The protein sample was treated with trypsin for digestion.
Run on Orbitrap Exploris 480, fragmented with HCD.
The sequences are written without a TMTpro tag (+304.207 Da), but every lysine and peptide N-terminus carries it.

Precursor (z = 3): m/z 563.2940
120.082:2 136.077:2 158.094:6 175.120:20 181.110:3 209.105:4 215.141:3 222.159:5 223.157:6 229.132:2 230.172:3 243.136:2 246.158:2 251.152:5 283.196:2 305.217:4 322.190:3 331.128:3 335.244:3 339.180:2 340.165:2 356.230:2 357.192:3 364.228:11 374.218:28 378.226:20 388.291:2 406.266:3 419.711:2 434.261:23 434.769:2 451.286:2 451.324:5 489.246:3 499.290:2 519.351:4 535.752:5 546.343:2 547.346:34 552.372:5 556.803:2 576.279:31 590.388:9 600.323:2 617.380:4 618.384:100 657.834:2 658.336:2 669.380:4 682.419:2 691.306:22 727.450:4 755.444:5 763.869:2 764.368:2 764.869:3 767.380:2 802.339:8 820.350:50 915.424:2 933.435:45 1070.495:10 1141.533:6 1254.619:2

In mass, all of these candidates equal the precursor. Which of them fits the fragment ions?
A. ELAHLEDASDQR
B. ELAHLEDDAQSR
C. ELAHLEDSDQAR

Answer: C
Matched b and y ions per candidate: 17 for A, 17 for B and 22 for C.

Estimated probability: 99%
Explained peaks: 158.094 y(1)-NH3 | 175.120 y(1) | 181.110 internal-AH-CO | 209.105 internal-AH | 215.141 internal-LE-CO | 223.157 internal-HL-CO | 229.132 y(2)-NH3 | 243.136 internal-LE | 246.158 y(2) | 251.152 internal-HL | 305.217 tag ion | 322.190 internal-LAH | 331.128 internal-SDQ | 357.192 y(3)-NH3 | 374.218 y(3) | 378.226 b(4) 2+ | 406.266 a(1) | 434.261 b(1) | 434.769 b(5) 2+ | 489.246 y(4) | 499.290 b(6) 2+ | 519.351 a(2) | 535.752 y(9) 2+ | 547.346 b(2) | 556.803 b(7) 2+ | 576.279 y(5) | 590.388 a(3) | 600.323 b(8) 2+ | 618.384 b(3) | 657.834 b(9) 2+ | 658.336 b(9) 2+ isotope | 691.306 y(6) | 727.450 a(4) | 755.444 b(4) | 802.339 y(7)-H2O | 820.350 y(7) | 915.424 y(8)-H2O | 933.435 y(8) | 1070.495 y(9) | 1141.533 y(10) | 1254.619 y(11)